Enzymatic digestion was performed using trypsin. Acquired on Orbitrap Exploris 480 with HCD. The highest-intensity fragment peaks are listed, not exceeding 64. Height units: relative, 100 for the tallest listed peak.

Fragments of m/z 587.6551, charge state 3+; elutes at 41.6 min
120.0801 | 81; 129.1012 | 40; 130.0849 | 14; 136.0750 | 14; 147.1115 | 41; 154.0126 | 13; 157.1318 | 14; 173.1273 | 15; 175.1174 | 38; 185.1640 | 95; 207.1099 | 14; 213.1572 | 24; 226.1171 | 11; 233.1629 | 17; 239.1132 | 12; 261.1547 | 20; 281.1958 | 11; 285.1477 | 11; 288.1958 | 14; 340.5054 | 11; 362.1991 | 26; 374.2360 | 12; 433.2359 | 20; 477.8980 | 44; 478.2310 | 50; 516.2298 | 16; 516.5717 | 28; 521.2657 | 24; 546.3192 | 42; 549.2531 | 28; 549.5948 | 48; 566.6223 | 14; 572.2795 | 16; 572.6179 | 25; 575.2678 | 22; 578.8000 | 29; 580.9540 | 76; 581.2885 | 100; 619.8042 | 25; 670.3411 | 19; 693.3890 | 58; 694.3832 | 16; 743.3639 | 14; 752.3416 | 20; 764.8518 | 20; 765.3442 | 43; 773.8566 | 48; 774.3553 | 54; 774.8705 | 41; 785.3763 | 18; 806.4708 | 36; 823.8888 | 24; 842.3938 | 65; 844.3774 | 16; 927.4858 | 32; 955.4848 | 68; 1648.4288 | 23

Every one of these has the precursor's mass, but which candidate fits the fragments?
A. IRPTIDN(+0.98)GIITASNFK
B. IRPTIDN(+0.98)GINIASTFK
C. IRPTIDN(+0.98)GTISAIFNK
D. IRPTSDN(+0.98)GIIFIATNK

Answer: D
Matched b and y ions by option: 1 for A, 1 for B, 2 for C and 11 for D.

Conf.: very high, 98%
Labelled peaks: y1 (147.1115); y2 (261.1547); y3 (362.1991); y4 (433.2359); y5 (546.3192); y6 (693.3890); y7 (806.4708); b6 (670.3411); b7 (785.3763); b8 (842.3938); b9 (955.4848); y1-H2O (129.1012); y1-NH3 (130.0849); b3-H2O++ (175.1174); a9 (927.4858); immonium F (120.0801)